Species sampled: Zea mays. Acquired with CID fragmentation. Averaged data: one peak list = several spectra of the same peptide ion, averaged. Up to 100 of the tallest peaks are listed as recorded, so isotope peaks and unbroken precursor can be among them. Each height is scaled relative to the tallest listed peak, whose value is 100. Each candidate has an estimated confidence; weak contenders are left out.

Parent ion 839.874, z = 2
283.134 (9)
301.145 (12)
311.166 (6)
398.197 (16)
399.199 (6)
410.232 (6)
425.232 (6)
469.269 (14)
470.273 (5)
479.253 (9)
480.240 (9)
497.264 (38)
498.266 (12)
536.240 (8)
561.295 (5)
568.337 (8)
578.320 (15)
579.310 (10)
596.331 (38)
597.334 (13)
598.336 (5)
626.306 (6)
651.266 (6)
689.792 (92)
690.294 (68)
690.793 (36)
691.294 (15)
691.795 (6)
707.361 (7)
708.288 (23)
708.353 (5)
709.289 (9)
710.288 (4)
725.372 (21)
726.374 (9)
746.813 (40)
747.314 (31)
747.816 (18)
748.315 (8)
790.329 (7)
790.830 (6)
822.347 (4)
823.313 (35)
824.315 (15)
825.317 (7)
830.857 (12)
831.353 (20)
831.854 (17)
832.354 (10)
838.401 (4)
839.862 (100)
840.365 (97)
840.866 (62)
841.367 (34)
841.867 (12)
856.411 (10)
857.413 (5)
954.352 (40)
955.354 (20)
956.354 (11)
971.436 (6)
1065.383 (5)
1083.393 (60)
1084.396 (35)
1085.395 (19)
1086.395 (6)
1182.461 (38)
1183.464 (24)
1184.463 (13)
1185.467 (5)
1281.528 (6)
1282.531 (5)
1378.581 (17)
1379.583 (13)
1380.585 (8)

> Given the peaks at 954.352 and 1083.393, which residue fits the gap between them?
gap=129.041; residue=glutamate (E); residue mass=129.043

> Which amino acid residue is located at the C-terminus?
R, arginine.

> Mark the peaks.
536.240 [y4]; 651.266 [y5 +D]; 708.288 [y6 +G]; 823.313 [y7 +D]; 954.352 [y8 +M]; 1083.393 [y9 +E]; 1182.461 [y10 +V]; 1281.528 [y11 +V]; 1378.581 [y12 +P]; 689.792 [y12 2+]; 746.813 [y13 2+ +N]; 790.329 [y14 2+ +S]; 301.145 [b3 +VSN]; 398.197 [b4 +P]; 497.264 [b5 +V]; 596.331 [b6 +V]; 725.372 [b7 +E]; 856.411 [b8 +M]; 971.436 [b9 +D]; 1065.383 [y9-H2O]; 283.134 [b3-H2O]; 479.253 [b5-H2O]; 480.240 [b5-NH3]; 578.320 [b6-H2O]; 579.310 [b6-NH3]; 707.361 [b7-H2O]; 469.269 [a5]; 568.337 [a6]; 830.857 [precursor-H2O 2+]; 831.353 [precursor-NH3 2+]; 839.862 [precursor 2+]; 311.166 [int NPV]; 410.232 [int NPVV]; 425.232 [int PVVE]; 399.199 [b4 isotope]; 470.273 [a5 isotope]; 498.266 [b5 isotope]; 597.334 [b6 isotope]; 598.336 [b6 2nd isotope]; 690.294 [y12 2+ isotope]; 690.793 [y12 2+ 2nd isotope]; 691.294 [y12 2+ 3rd isotope]; 708.353 [b7-H2O isotope]; 709.289 [y6 isotope]; 710.288 [y6 2nd isotope]; 726.374 [b7 isotope]; 747.314 [y13 2+ isotope]; 747.816 [y13 2+ 2nd isotope]; 748.315 [y13 2+ 3rd isotope]; 790.830 [y14 2+ isotope]; 824.315 [y7 isotope]; 825.317 [y7 2nd isotope]; 831.854 [precursor-NH3 2+ isotope]; 832.354 [precursor-NH3 2+ 2nd isotope]; 840.365 [precursor 2+ isotope]; 840.866 [precursor 2+ 2nd isotope]; 841.367 [precursor 2+ 3rd isotope]; 857.413 [b8 isotope]; 955.354 [y8 isotope]; 956.354 [y8 2nd isotope]; 1084.396 [y9 isotope]; 1085.395 [y9 2nd isotope]; 1086.395 [y9 3rd isotope]; 1183.464 [y10 isotope]; 1184.463 [y10 2nd isotope]; 1185.467 [y10 3rd isotope]; 1282.531 [y11 isotope]; 1379.583 [y12 isotope]; 1380.585 [y12 2nd isotope]

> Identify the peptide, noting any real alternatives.
VSNPVVEMDGDEMTR
ID confidence: very high, 99%
Alternative assignments: -

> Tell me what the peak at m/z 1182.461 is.
m/z 1182.461 represents y10, namely the last 10 residues (VEMDGDEMTR), charge 1+.

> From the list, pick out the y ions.
y4, y5, y6, y7, y8, y9, y10, y11, y12, y13 and y14.

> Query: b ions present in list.
b3, b4, b5, b6, b7, b8 and b9.